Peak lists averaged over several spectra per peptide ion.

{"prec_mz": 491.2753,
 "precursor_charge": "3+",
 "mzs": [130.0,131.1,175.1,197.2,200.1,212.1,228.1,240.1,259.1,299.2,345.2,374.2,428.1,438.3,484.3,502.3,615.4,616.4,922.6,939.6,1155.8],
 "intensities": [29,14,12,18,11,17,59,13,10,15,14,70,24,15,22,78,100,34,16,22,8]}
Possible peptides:
#1 GVAASEQTLIQVQK [probable]
Calculated mass: 1470.8042 Da | Matched intensity: 75% | From protein: Protein translocase subunit SecD (secD, P0AG90) | Organism: Escherichia coli
Marked peaks:
374.2	y3
502.3	y4
615.4	y5
228.1	b3
299.2	b4
130.0	y1-NH3
484.3	y4-H2O
939.6	y8-H2O
1155.8	y10-H2O
200.1	a3
616.4	y5+i

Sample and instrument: Sample from Escherichia coli. These are HCD spectra. Fragment tolerance: 0.5 m/z.